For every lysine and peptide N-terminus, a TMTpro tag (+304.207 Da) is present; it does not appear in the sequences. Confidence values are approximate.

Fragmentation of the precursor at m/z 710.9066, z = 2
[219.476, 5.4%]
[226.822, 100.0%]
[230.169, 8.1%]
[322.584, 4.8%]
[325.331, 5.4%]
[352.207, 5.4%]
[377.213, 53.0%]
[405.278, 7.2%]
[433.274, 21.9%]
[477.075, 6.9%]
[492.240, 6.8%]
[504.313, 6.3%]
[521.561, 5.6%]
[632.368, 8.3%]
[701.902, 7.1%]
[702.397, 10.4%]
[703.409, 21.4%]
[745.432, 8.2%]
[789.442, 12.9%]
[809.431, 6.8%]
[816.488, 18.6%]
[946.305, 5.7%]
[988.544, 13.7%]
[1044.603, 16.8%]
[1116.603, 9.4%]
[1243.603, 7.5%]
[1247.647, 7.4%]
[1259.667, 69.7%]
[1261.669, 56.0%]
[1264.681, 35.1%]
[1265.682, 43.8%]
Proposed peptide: QAQALLDTTR
ID confidence: very high
Mods: only the fixed ones
Formula: C54[13C]7H106N16[15N]2O20
Monoisotopic mass: 1419.8006 Da
Matched intensity: 34%
Backbone bonds with an ion: 7 of 9
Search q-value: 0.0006
Protein match: ABC-type lipoprotein transporter, permease protein (lolC2, Q6MIJ1)
Neutral mass: 1419.799 Da
Stretches of unproven order: T8-R10
Marked peaks: 377.213: y(3) | 433.274: b(1) | 703.409: b(4) | 816.488: b(5) | 1044.603: b(7) | 988.544: y(9) | 789.442: y(7) | 702.397: precursor-NH3 2+ | 632.368: b(3) | 405.278: a(1) | 701.902: precursor-H2O 2+ | 492.240: y(4) | 504.313: b(2)

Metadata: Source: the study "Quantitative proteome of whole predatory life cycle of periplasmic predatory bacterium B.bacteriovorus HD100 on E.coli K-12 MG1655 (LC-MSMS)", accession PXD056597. The sample analysed here came from Bdellovibrio bacteriovorus HD100. The sample: strain: HD100 and K-12 MG1655; material: cell pellet; genotype: wild type; medium: Ca/HEPES buffer. Proteolytic enzyme: trypsin. Which instrument? Orbitrap Fusion Lumos.